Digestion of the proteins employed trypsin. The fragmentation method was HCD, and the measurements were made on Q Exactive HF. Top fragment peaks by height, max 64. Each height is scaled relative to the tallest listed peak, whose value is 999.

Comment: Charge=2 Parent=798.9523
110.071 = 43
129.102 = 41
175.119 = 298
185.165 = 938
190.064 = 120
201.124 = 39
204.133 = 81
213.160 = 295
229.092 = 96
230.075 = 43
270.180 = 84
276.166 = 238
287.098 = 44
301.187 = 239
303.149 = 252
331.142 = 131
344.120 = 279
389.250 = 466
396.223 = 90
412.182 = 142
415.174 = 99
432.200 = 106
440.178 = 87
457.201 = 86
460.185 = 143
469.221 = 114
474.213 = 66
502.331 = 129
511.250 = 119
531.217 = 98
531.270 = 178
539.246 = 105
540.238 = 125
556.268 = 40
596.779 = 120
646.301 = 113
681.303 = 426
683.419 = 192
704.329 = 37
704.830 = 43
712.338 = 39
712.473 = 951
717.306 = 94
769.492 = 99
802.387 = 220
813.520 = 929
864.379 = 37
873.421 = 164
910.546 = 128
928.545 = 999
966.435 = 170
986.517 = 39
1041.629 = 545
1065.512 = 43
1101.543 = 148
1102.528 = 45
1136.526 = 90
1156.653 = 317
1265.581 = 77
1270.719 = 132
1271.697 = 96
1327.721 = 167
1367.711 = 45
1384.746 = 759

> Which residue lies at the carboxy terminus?
The residue is arginine (R).

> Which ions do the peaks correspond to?
928.55 y8, 712.47 y6, 185.17 a2, 813.52 y7, 1384.75 y13, 1041.63 y9, 389.25 y3, 1156.65 y10, 175.12 y1, 213.16 b2, 344.12 int GGND, 276.17 y2, 1327.72 y12, 502.33 y4, 910.55 y8-H2O, 539.25 b6-NH3, 229.09 int GGN, 270.18 b3, 1367.71 y13-NH3, 287.10 int GND, 230.08 int ND, 556.27 b6

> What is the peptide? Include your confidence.
* LVGGNDLDTPLIITR (very strong)
Probable second peptide in the scan: DHHQAQFTNLVDIAGVDVPC[+57.0215]R/3 at m/z 798.05, with 432.20 y3, 531.27 y4, 646.30 y5, 717.31 b6, 802.39 y7, 864.38 b7, 873.42 y8